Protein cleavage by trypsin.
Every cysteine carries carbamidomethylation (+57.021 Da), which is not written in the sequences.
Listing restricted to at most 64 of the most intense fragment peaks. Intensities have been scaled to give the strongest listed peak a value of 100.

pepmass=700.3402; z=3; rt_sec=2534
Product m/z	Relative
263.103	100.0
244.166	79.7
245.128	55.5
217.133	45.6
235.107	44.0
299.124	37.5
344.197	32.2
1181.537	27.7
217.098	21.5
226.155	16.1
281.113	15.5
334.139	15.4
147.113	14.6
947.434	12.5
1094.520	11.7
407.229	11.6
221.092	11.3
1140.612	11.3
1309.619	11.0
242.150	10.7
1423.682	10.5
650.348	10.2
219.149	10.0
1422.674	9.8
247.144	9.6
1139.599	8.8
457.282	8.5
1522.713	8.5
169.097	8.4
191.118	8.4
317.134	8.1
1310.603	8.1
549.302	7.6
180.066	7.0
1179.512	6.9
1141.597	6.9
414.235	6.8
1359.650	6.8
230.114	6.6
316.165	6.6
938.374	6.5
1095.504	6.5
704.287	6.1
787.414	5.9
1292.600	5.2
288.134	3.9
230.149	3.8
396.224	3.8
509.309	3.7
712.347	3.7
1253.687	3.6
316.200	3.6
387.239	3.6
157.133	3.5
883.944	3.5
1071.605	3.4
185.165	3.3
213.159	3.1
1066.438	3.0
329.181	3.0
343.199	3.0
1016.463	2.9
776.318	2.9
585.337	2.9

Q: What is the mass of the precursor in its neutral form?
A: In daltons, 2097.999, from (m/z − 1.00728) × 3.

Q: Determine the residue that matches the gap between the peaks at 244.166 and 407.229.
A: A difference of 163.063 is observed; it matches tyrosine (Y), residue mass 163.063.

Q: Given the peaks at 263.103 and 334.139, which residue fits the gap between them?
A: The gap is 71.036, which matches alanine (A), residue mass 71.037.

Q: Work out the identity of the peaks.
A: 147.113 -> y1 +K, 244.166 -> y2 +P, 407.229 -> y3 +Y, 549.302 -> y5 +AA, 650.348 -> y6 +T, 787.414 -> y7 +H, 947.434 -> y8 +C, 1094.520 -> y9 +F, 1181.537 -> y10 +S, 1309.619 -> y11 +Q, 1422.674 -> y12 +L, 263.103 -> b2 +FD, 334.139 -> b3 +A, 226.155 -> y2-H2O, 235.107 -> a2, 169.097 -> int AP, 185.165 -> int VL-CO, 213.159 -> int VL, 217.133 -> int PF-CO, 219.149 -> int FV-CO, 242.150 -> int LQ, 245.128 -> int PF, 247.144 -> int FV, 316.165 -> int APF, 329.181 -> int LQS, 344.197 -> int PFV, 457.282 -> int PFVL, 585.337 -> int PFVLQ, 1423.682 -> y12 isotope

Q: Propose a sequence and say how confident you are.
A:
1. FDAPFVLQSFCHTAAYPK (prob. 99%)

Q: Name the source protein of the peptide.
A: Aconitate hydratase B (acnB, P56418, Helicobacter pylori), residues 424 to 441.

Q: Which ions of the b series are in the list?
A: b2 and b3.

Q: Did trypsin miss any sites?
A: Missed sites: 0.

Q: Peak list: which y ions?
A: y1, y2, y3, y5, y6, y7, y8, y9, y10, y11 and y12.